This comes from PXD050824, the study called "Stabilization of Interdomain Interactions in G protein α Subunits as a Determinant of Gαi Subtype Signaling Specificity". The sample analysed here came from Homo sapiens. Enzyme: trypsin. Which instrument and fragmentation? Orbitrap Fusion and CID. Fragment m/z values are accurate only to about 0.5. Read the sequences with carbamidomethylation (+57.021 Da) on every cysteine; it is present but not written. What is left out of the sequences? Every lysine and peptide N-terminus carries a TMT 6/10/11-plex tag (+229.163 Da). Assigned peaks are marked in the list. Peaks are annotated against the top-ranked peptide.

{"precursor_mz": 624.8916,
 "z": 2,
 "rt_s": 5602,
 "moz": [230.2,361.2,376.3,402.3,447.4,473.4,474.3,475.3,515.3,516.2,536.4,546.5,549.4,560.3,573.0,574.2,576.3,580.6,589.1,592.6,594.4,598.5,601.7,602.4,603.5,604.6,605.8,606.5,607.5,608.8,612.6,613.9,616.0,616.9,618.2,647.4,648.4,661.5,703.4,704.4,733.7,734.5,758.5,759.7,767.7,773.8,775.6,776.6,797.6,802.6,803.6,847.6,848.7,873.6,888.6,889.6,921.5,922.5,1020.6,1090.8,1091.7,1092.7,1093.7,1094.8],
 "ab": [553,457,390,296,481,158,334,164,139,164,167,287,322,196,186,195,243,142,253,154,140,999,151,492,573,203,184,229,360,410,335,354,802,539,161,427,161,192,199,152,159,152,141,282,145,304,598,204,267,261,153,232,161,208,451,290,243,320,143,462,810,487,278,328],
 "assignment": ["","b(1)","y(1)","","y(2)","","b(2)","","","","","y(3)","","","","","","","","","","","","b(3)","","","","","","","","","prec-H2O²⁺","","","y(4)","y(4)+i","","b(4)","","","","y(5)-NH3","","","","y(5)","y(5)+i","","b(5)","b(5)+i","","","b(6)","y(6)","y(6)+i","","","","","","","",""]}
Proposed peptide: MLQTVAK
How sure: near certain, 99%
Lower-ranked matches: none close
Mods: only the fixed ones; Elemental formula: C50[13C]8H103N11[15N]2O14S; Precursor mass error: +0.7 ppm; Explained intensity: 33%; Backbone bonds with an ion: 6 of 6; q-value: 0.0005; Measured neutral mass: 1247.769 Da; Stretches of unproven order: none